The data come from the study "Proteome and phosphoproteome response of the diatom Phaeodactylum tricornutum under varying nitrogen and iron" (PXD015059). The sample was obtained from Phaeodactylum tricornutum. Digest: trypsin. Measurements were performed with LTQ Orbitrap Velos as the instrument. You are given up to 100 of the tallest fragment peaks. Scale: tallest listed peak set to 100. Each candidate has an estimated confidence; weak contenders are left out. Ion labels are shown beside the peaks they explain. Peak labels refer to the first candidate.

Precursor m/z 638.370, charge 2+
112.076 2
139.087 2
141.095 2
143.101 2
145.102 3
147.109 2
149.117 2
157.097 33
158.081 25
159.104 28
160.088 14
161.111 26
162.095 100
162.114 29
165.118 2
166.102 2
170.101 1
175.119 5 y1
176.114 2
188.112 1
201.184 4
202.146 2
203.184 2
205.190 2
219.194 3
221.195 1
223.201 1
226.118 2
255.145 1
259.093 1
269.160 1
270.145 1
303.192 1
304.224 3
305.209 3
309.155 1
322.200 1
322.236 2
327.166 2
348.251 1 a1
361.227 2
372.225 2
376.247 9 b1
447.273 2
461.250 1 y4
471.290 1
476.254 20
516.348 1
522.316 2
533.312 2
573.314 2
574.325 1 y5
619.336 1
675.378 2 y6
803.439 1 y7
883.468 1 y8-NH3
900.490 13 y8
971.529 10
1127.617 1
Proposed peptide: [iTRAQ8plex]-APQTIQASR - fairly confident
Molecular formula: C47[13C]7H94N17[15N]O17 | Calculated mass: 1274.7250 Da | Intensity explained: 9% | Bonds covered: 6 of 8 | Protein: Uncharacterized protein (PTTT1_LOCUS48312, A0A8J9SEJ9) | Termini: one end was not made by the enzyme